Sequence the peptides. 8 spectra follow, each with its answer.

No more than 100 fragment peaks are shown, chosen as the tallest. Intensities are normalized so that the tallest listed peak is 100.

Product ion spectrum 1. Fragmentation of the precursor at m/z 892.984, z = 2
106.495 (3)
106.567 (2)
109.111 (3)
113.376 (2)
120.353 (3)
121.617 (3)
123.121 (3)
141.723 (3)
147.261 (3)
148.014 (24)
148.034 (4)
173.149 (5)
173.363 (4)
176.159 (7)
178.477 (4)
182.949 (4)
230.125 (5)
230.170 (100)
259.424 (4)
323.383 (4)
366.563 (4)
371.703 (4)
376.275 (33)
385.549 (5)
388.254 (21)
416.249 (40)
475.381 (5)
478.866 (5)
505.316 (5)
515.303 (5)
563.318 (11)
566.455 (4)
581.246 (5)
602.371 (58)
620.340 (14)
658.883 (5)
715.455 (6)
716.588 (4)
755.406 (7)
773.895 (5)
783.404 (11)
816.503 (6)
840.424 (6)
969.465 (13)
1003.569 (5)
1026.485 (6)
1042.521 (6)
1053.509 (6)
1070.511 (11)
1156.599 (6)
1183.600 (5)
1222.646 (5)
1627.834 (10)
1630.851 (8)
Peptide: (+229.16)-WFGYGETLPEK(+229.16)
Certainty: very high, 99%
Modifications: a TMT 6/10/11-plex tag on the N-terminus and a TMT 6/10/11-plex tag on K11
Cleavages seen: 10 of 10
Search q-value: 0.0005
Peak labels:
whole tag	230.170
y1	376.275
a1	388.254
b1	416.249
y2	505.316
b2	563.318
y3	602.371
b3	620.340
y4	715.455
a4	755.406
b4	783.404
y5	816.503
b5	840.424
b6	969.465
a7	1042.521
b7	1070.511
b8	1183.600
y9	1222.646

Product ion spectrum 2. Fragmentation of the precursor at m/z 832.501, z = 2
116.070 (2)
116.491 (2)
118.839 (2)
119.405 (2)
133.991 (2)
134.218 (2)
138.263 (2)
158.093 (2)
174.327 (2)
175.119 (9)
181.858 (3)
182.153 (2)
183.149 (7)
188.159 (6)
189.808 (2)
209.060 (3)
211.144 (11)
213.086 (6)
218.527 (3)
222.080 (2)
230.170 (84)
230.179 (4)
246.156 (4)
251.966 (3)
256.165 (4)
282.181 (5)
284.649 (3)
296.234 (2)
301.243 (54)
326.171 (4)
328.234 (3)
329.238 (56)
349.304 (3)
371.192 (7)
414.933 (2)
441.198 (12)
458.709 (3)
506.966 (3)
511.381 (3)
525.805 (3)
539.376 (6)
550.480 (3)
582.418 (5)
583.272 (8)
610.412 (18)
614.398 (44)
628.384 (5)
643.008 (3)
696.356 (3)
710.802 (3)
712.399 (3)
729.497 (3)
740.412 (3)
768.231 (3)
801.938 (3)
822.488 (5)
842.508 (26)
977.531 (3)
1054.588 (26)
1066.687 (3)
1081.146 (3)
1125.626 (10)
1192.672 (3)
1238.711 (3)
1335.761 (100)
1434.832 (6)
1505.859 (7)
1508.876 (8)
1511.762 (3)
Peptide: (+229.16)-VPLAPDIDAAIIAR
Certainty: very high, 99%
Modifications: a TMT 6/10/11-plex tag on the N-terminus
Cleavages seen: 9 of 13
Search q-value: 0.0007
Peak labels:
y1-NH3	158.093
y1	175.119
internal PL-CO	183.149
internal PL	211.144
internal PD	213.086
whole tag	230.170
y2	246.156
internal AAI	256.165
internal PLA	282.181
a1	301.243
internal PDI	326.171
b1	329.238
internal IDAA	371.192
internal PDID	441.198
a3	511.381
b3	539.376
a4	582.418
internal PDIDAA	583.272
b4	610.412
y6	614.398
y7-NH3	712.399
b6	822.488
y8	842.508
y10	1054.588
y11	1125.626
b10	1192.672
y12	1238.711
y13	1335.761

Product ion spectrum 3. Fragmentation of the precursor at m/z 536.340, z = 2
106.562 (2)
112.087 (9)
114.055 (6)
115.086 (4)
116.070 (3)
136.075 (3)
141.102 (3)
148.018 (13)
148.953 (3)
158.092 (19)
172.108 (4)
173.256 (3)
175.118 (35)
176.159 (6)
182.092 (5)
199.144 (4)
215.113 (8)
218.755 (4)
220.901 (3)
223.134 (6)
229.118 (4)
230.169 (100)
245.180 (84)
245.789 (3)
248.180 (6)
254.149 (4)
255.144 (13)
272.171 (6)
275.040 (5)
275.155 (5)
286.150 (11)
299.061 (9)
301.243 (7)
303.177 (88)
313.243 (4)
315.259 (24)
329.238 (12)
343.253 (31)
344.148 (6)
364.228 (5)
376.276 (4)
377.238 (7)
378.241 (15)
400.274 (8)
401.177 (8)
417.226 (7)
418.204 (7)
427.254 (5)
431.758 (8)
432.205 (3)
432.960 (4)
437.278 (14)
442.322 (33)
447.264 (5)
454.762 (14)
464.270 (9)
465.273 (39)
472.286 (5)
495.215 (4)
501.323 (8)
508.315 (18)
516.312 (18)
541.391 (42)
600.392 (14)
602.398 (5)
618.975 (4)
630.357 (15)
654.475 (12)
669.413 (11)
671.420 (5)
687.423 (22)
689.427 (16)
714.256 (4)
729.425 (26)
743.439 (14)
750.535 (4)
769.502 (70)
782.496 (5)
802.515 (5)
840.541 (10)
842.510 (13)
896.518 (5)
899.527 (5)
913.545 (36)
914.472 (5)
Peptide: (+229.16)-IVVLDAGR
Certainty: very high, 98%
Modifications: a TMT 6/10/11-plex tag on the N-terminus
Cleavages seen: 7 of 7
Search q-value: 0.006
Peak labels:
imm R-NH3	112.087
y1-NH3	158.092
y1	175.118
y2-NH3	215.113
whole tag	230.169
y3-NH3	286.150
y3	303.177
a1	315.259
b1	343.253
y4-NH3	401.177
y4	418.204
internal VVLD	427.254
b2	442.322
b3	541.391
y6	630.357
b4	654.475
y7	729.425
b5	769.502
b6	840.541

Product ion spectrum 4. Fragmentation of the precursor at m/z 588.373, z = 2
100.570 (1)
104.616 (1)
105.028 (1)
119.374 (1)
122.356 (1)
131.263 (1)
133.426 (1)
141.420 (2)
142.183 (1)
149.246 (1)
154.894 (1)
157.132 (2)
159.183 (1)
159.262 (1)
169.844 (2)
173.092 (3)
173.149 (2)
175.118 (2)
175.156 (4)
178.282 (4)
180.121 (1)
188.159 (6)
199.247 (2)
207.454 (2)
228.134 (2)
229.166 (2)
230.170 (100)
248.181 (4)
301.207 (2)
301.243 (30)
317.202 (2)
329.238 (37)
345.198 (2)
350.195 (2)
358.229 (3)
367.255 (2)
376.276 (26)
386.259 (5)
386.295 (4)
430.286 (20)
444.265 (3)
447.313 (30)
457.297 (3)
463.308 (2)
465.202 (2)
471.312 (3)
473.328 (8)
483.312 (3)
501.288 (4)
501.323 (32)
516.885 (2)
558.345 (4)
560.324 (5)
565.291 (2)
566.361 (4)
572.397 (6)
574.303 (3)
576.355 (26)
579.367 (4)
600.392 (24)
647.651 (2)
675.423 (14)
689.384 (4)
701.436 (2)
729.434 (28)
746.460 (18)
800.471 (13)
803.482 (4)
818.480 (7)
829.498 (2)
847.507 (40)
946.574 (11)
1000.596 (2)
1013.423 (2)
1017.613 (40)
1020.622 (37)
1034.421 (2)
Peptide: (+229.16)-VTAVEAK(+229.16)
Certainty: very high, 99%
Modifications: a TMT 6/10/11-plex tag on the N-terminus and a TMT 6/10/11-plex tag on K7
Cleavages seen: 6 of 6
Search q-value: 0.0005
Peak labels:
internal TA	173.092
whole tag	230.170
a1	301.243
b1	329.238
y1	376.276
b2	430.286
y2	447.313
a3	473.328
b3-H2O	483.312
b3	501.323
y3-H2O	558.345
a4	572.397
y3	576.355
prec-H2O++	579.367
b4	600.392
y4	675.423
a5	701.436
b5	729.434
y5	746.460
b6	800.471
y6-H2O	829.498
y6	847.507

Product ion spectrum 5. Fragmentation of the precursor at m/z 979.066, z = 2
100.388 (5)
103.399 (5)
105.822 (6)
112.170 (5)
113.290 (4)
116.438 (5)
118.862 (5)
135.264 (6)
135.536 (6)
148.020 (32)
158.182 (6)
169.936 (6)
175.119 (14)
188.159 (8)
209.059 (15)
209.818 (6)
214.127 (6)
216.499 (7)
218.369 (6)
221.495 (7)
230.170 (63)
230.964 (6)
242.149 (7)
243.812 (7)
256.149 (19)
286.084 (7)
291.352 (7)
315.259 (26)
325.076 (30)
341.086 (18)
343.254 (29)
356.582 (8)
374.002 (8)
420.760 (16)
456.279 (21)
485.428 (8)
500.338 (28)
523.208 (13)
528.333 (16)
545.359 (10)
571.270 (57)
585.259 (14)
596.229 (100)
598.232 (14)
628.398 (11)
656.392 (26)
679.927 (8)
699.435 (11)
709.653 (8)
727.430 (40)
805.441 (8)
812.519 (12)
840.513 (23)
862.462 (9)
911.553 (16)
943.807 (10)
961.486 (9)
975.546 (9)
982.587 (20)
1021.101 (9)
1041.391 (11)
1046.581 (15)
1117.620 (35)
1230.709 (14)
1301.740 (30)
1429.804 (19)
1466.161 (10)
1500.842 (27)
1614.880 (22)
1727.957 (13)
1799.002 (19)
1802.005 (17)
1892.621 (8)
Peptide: (+229.16)-LNAQAIAALGLTSETVR
Certainty: very high, 99%
Modifications: a TMT 6/10/11-plex tag on the N-terminus
Cleavages seen: 11 of 16
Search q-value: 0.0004
Peak labels:
y1	175.119
whole tag	230.170
internal ALG	242.149
a1	315.259
b1	343.254
a3	500.338
b3	528.333
a4	628.398
b4	656.392
a5	699.435
b5	727.430
y7	805.441
a6	812.519
b6	840.513
y8	862.462
b7	911.553
y9	975.546
b8	982.587
y10	1046.581
y11	1117.620
y12	1230.709
y13	1301.740
y14	1429.804
y15	1500.842
y16	1614.880

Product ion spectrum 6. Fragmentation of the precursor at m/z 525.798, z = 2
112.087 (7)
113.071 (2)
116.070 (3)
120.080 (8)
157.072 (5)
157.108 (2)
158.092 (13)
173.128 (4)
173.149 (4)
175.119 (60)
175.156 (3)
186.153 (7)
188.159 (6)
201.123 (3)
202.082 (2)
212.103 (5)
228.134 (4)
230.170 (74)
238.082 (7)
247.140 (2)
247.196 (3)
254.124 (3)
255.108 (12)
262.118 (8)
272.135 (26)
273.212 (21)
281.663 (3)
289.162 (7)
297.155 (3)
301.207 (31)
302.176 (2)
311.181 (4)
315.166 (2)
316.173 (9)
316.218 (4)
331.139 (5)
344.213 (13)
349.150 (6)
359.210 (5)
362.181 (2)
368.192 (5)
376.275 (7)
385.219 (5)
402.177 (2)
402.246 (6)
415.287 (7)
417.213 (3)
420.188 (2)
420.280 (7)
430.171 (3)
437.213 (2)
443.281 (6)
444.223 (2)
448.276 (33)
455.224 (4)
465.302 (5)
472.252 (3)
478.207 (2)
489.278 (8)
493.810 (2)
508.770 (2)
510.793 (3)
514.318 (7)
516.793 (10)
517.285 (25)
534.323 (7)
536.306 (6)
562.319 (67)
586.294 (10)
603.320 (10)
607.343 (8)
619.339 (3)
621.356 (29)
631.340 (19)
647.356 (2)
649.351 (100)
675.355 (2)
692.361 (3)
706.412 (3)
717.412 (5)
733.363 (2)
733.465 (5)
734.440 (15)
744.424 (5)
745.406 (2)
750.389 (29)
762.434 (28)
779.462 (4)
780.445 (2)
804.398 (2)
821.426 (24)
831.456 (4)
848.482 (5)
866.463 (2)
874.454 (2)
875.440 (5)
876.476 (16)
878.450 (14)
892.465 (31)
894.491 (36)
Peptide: (+229.16)-AFNSLNR
Certainty: very high, 99%
Modifications: a TMT 6/10/11-plex tag on the N-terminus
Cleavages seen: 6 of 6
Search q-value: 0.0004
Peak labels:
imm R-NH3	112.087
imm F	120.080
y1-H2O	157.108
y1-NH3	158.092
internal SL-CO	173.128
y1	175.119
internal SL	201.123
internal NS	202.082
internal LN	228.134
whole tag	230.170
internal FN	262.118
y2-NH3	272.135
a1	273.212
y2	289.162
internal NSL-H2O	297.155
b1	301.207
internal NSL	315.166
internal FNS-H2O	331.139
internal FNS	349.150
y3-NH3	385.219
y3	402.246
a2	420.280
b2	448.276
y4-NH3	472.252
y4	489.278
prec-H2O++	516.793
prec-NH3++	517.285
a3	534.323
b3	562.319
y5-NH3	586.294
y5	603.320
a4	621.356
b4-H2O	631.340
b4	649.351
y6-NH3	733.363
a5	734.440
b5-H2O	744.424
b5-NH3	745.406
y6	750.389
b5	762.434
a6	848.482
b6	876.476

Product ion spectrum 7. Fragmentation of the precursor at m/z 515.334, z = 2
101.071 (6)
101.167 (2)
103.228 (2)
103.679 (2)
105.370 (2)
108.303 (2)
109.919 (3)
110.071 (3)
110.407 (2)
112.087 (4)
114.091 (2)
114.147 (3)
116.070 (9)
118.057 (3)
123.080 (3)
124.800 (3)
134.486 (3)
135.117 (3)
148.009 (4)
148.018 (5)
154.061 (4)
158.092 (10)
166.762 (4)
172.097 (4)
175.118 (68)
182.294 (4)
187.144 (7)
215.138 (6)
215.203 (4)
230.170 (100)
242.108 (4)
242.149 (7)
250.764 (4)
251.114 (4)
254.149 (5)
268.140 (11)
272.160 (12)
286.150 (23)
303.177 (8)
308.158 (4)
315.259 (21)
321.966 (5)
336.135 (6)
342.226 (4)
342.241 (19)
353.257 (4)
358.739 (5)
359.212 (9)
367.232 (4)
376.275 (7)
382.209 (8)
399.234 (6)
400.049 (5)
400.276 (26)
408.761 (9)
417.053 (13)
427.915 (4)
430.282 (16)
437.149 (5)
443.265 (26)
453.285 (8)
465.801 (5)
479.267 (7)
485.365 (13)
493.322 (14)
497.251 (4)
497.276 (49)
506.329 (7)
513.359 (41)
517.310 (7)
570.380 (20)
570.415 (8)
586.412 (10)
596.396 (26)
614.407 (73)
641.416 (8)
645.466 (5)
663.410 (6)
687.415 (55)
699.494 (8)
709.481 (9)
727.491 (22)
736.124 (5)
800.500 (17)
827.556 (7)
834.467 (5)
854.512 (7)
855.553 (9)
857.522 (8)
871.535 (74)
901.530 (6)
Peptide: (+229.16)-IGLTLQR
Certainty: high, 95%
Modifications: a TMT 6/10/11-plex tag on the N-terminus
Cleavages seen: 6 of 6
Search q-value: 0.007
Peak labels:
imm Q	101.071
imm R-NH3	112.087
y1-NH3	158.092
y1	175.118
whole tag	230.170
internal GLT-H2O	254.149
internal GLT	272.160
y2-NH3	286.150
y2	303.177
a1	315.259
y3-NH3	399.234
b2	400.276
a3	485.365
prec-H2O++	506.329
b3	513.359
y4	517.310
a4	586.412
b4-H2O	596.396
b4	614.407
y6	687.415
a5	699.494
b5-H2O	709.481
b5	727.491
a6	827.556
b6	855.553

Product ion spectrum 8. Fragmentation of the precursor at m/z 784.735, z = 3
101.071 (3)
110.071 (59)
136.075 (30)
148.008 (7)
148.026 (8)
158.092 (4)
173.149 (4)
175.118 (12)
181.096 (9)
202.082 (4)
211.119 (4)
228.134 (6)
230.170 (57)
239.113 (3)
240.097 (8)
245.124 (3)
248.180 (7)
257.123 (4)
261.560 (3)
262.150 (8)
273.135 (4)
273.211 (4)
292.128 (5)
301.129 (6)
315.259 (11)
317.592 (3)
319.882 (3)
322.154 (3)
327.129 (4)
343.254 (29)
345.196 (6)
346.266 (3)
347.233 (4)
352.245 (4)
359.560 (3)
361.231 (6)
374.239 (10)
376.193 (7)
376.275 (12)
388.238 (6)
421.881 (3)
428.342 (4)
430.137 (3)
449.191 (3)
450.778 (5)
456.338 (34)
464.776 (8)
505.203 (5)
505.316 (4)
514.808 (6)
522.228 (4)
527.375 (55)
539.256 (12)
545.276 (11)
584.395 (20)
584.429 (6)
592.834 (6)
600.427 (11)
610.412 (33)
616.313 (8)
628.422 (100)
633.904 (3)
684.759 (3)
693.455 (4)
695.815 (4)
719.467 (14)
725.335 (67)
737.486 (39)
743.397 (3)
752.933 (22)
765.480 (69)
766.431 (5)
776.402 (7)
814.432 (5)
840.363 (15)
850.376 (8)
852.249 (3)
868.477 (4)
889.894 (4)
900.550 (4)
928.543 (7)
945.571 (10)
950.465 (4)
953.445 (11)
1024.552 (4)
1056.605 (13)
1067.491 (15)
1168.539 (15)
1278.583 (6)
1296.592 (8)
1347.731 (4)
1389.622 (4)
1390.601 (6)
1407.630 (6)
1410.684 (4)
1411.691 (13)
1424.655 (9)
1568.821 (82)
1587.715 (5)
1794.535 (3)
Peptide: (+229.16)-LLATHYQQTNLDWYNSR
Certainty: very high, 99%
Modifications: a TMT 6/10/11-plex tag on the N-terminus
Cleavages seen: 16 of 16
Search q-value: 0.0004
Peak labels:
imm Q	101.071
imm H	110.071
imm Y	136.075
y1-NH3	158.092
y1	175.118
internal NS	202.082
internal TH-CO	211.119
internal NL	228.134
whole tag	230.170
internal TH	239.113
y2-NH3	245.124
internal QQ	257.123
y2	262.150
internal HY-CO	273.135
internal YQ	292.128
internal HY	301.129
a1	315.259
b1	343.254
b5-H2O++	374.239
y3	376.193
a2	428.342
b2	456.338
b6++	464.776
y4-NH3	522.228
b3	527.375
y4	539.256
b8++	592.834
a4	600.427
b4-H2O	610.412
b4	628.422
y5	725.335
a5	737.486
b5	765.480
b12++	814.432
y6	840.363
a6	900.550
b6	928.543
y7	953.445
b7	1056.605
y8	1067.491
y9	1168.539
y10-H2O	1278.583
y10	1296.592
y11-NH3	1407.630
y11	1424.655
y12	1587.715

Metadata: Protease: trypsin. What were the spectra measured on? Orbitrap Fusion Lumos.